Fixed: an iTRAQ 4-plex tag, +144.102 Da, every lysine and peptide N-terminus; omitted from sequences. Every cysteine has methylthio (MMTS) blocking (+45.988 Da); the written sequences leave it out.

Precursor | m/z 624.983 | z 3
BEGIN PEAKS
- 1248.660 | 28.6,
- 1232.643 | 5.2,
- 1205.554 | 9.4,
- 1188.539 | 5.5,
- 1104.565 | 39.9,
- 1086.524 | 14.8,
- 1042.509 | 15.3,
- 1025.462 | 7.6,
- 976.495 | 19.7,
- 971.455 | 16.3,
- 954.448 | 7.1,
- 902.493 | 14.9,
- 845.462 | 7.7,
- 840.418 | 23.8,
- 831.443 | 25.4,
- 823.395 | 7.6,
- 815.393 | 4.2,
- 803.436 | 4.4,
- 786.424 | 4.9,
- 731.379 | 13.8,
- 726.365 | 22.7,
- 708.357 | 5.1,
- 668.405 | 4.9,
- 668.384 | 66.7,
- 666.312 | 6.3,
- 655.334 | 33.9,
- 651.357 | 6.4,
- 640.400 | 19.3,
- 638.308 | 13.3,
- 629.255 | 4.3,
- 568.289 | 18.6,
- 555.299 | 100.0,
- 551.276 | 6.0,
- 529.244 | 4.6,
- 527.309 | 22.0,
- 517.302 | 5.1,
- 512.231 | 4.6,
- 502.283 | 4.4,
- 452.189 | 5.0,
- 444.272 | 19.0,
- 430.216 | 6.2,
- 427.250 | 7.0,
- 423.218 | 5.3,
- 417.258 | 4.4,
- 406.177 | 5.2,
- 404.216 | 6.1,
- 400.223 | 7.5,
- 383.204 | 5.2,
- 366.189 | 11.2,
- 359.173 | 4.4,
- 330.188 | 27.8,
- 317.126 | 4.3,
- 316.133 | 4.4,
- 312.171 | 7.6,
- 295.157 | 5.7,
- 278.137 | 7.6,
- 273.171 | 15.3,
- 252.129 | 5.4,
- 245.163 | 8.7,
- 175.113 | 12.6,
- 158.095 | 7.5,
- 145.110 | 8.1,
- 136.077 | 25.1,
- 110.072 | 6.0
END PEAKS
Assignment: AGGPQIYAMNASGGAAHR - 0.99
Modified residues: only the fixed ones
Elemental formula: C76[13C]3H125N26[15N]O24S
Matched intensity: 61%
Backbone bonds with an ion: 11 of 17
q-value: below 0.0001
Source protein: Tol-Pal system protein TolB (tolB, B7J3G8)
Residues: 303-320
Organism: Acidithiobacillus ferrooxidans
Measured neutral mass: 1871.927 Da
Ion assignments:
- b5, 555.30
- b6, 668.38
- y7, 655.33
- b3, 330.19
- b7, 831.44
- immonium Y, 136.08
- y9, 840.42
- y8, 726.37
- a5, 527.31
- y6, 568.29
- y10, 971.46
- b2, 273.17
- b8, 902.49
- y7-NH3, 638.31
- y3-NH3, 366.19
- y12, 1205.55
- cleaved tag, 145.11
- y11-NH3, 1025.46
- y9-NH3, 823.40
- y1-NH3, 158.10
- b4, 427.25
- b6-NH3, 651.36
- y6-NH3, 551.28
- immonium H, 110.07
- y2-NH3, 295.16
- y12-NH3, 1188.54
- y8-H2O, 708.36

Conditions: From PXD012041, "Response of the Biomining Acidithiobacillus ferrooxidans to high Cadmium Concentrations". The sample analysed here came from Acidithiobacillus ferrooxidans ATCC 53993. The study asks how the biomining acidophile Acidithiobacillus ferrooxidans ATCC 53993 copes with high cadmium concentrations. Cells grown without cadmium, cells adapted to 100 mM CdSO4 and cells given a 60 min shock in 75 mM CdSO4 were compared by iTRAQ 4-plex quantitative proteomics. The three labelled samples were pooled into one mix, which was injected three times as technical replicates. Sample conditions: strain: ATCC 53993; material: cells; itraq mix: control (114), adapted to 100 mM CdSO4 (115), 60 min shock in 75 mM CdSO4 (116). The peptides come from proteins digested with trypsin. Acquisition instrument: TripleTOF 5600.